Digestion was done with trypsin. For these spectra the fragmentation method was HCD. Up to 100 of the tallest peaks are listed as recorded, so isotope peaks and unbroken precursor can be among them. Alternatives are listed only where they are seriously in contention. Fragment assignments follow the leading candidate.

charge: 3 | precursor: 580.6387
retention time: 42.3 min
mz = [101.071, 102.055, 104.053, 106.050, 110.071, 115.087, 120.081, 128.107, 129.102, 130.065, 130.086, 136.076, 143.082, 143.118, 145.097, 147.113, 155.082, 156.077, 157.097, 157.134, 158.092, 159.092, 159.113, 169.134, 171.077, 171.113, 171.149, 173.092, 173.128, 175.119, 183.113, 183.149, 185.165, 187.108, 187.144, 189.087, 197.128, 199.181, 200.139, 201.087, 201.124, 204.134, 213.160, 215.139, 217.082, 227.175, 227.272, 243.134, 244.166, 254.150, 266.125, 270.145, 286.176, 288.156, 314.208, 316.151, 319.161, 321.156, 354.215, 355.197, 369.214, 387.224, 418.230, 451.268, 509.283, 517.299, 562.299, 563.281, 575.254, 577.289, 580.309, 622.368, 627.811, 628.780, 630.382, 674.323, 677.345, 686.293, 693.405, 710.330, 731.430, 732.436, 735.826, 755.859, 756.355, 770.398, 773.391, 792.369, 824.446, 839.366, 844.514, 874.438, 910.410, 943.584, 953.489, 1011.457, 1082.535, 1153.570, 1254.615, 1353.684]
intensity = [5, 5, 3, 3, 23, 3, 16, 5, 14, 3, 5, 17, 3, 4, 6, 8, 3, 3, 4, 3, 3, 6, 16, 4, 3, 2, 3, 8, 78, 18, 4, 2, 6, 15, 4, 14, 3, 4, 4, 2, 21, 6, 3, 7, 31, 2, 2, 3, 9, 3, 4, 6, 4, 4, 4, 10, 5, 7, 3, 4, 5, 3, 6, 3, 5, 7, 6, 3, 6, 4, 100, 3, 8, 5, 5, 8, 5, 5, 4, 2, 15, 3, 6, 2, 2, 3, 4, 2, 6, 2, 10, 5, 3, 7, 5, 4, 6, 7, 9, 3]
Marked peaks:
- 173.13: a2
- 110.07: immonium H
- 201.12: b2
- 129.10: y1-H2O
- 1254.62: y11
- 244.17: y2
- 147.11: y1
- 627.81: y11++
- 1153.57: y10
- 1082.54: y9
- 824.45: y7
- 270.15: b3-H2O
- 101.07: immonium Q
- 102.06: immonium E
- 369.21: b4-H2O
- 509.28: y4
- 130.09: y1-NH3
- 953.49: y8
- 677.35: y12++
- 355.20: y3-NH3
- 286.18: internal-SVV
- 693.41: y6
- 183.11: b2-H2O
- 577.29: y10++
- 288.16: b3
- 622.37: y5
- 104.05: immonium M
- 387.22: b4
- 770.40: y14++
- 354.22: y3-H2O
- 1353.68: y12
Best match: SISVVTAEEMALHQPK [almost certain]
Modified residues: none; Elemental formula: C75H126N20O25S; Mass error: +1.1 ppm; Share of listed intensity explained: 35%; Backbone bonds with an ion: 13 of 15; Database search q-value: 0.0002; Precursor neutral mass: 1738.894 Da; Stretches of unproven order: S1-I2, H13-Q14